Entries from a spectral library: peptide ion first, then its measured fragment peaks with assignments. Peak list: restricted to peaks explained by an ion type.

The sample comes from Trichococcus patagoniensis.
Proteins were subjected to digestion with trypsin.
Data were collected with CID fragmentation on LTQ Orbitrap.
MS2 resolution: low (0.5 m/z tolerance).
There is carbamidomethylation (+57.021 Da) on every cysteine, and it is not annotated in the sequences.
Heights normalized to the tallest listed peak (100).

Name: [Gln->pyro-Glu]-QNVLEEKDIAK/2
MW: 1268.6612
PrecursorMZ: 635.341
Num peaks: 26
217.95 6 y2
296.90 19 a3
324.84 40 b3
331.15 27 y3
410.08 3 a4
446.18 10 y4
473.28 13 y8++
522.60 12 y9++
556.17 9 y5-H2O
574.25 22 y5
575.26 7 y5 isotope
626.52 20 parent-H2O++
685.33 15 y6-H2O
703.35 61 y6
704.44 6 y6 isotope
814.37 12 y7-H2O
832.26 100 y7
833.43 15 y7 isotope
921.24 6 b8-H2O
939.26 80 b8
940.31 7 b8 isotope
945.16 25 y8
1052.55 29 b9
1106.46 3 b10-NH3
1123.26 12 b10
1140.56 4 y10-H2O
Certainty: 99%